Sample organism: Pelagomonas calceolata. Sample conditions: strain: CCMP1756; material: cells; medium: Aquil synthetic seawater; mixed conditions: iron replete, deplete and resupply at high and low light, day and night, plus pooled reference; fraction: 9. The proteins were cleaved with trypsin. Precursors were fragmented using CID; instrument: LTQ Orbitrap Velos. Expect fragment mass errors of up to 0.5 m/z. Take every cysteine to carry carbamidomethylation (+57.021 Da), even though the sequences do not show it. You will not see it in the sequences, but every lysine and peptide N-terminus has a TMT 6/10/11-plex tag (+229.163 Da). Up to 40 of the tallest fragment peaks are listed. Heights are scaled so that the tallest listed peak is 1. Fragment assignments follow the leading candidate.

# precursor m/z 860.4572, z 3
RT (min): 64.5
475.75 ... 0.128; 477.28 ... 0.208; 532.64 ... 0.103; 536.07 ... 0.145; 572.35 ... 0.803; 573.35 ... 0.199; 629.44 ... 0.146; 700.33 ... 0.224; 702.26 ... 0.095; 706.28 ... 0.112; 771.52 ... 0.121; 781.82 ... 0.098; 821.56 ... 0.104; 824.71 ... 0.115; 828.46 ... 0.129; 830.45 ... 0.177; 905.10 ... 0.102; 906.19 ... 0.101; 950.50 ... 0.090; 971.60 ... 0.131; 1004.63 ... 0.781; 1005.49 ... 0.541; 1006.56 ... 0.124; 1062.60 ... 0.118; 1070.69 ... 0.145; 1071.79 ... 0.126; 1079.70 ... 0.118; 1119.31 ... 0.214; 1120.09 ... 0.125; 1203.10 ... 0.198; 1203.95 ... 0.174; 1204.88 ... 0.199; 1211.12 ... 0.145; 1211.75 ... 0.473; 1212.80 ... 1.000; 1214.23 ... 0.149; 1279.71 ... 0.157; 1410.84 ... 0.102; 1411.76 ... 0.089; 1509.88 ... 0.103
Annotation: y5++ = 475.75, b9++ = 536.07, b3 = 572.35, b3 iso1 = 573.35, b4 = 629.44, b5 = 700.33, y9++ = 706.28, b6 = 771.52, y4 = 821.56, y13++ = 905.10, y5 = 950.50, b8 = 971.60, y16++ = 1004.63, b9 = 1070.69, b9 iso1 = 1071.79, y6 = 1079.70, y18++ = 1119.31, b18++ = 1203.10, y8 = 1279.71, y9 = 1410.84, y9 iso1 = 1411.76, y10 = 1509.88
Match: LNDGAASLVVMSLEECEKR (prob. 0.99)
Formula: C103[13C]8H189N27[15N]2O36S2
Theoretical neutral mass: 2578.3501 Da
Matched intensity: 52%
Cleavages seen: 13 of 18
Source protein: acetyl-CoA C-acetyltransferase (PCAL00307_LOCUS22578, A0A7S4EE79)
Organism: Pelagomonas calceolata
Stretches of unproven order: N2-D3, S7-L8, S12-L13, C16-K18